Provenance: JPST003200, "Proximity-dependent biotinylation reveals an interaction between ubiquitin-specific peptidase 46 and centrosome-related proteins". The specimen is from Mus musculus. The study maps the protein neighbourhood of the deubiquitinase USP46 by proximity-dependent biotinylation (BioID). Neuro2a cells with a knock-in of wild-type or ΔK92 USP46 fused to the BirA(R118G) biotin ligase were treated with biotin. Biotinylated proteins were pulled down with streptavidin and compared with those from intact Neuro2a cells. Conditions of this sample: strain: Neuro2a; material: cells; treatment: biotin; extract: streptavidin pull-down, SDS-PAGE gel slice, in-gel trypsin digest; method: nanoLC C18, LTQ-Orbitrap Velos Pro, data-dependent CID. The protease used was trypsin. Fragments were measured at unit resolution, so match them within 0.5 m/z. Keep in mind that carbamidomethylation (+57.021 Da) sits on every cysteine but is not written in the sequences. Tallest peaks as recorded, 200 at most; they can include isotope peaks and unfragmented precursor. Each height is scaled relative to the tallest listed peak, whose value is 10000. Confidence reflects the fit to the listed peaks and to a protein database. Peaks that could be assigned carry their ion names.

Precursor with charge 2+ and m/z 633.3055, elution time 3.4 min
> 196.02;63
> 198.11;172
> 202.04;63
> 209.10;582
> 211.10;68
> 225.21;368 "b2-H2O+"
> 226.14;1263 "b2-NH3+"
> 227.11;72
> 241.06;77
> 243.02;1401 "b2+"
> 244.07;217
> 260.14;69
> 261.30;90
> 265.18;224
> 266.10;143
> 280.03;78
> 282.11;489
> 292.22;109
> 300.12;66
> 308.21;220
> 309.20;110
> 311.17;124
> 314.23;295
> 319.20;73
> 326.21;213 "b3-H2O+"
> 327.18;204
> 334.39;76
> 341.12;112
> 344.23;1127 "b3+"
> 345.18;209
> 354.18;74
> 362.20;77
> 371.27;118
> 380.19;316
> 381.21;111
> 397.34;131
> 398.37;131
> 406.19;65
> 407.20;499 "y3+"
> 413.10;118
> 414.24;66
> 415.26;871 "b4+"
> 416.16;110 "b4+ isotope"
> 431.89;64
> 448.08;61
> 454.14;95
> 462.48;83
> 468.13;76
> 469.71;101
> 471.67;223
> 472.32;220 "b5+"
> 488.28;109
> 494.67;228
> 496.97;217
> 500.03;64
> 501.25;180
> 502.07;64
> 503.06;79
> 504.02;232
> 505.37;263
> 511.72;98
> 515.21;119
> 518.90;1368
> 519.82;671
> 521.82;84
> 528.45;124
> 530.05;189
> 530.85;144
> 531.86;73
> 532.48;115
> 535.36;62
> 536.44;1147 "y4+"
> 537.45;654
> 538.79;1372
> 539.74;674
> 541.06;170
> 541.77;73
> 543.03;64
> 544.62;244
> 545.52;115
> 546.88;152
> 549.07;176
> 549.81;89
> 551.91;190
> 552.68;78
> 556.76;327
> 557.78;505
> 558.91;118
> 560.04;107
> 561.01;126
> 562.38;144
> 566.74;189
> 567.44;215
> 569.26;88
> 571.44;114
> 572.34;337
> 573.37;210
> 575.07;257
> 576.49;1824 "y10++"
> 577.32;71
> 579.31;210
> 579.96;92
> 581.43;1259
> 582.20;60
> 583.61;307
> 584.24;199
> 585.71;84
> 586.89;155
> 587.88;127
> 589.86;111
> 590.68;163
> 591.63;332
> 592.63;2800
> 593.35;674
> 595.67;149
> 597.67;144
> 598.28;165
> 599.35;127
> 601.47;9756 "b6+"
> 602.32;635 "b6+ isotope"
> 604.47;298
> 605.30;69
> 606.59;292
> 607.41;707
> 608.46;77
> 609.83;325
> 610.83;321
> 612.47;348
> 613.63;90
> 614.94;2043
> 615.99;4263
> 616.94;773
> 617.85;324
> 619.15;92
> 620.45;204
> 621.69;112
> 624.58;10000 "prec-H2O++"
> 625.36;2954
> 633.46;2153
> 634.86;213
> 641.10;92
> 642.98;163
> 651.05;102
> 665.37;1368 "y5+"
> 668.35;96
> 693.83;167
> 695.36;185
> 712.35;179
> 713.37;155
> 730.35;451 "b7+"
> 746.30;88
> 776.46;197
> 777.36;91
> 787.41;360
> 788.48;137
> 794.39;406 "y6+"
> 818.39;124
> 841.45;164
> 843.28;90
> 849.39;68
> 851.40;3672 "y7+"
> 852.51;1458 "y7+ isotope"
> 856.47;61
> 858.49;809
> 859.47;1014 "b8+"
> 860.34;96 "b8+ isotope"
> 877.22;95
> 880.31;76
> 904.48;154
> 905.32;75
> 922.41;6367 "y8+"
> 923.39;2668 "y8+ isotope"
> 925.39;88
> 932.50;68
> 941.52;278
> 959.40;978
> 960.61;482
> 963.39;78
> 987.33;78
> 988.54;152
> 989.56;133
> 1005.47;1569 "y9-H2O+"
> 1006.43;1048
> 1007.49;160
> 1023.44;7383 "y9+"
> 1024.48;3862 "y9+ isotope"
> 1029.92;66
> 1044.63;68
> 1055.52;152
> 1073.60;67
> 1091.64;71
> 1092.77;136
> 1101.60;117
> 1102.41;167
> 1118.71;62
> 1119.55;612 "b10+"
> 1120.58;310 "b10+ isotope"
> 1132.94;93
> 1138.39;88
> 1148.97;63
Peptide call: NKTAGEEEM[Oxidation]IK 0.99
Monoisotopic mass: 1264.5969 Da | Intensity explained: 56% | Bonds covered: 9 of 10 | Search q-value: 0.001 | From protein: Protein FRG1 (Frg1, P97376) | Protein positions: 169-179 | Organism: Mus musculus | Neutral mass: 1264.596 Da | Stretches of unproven order: M9-I10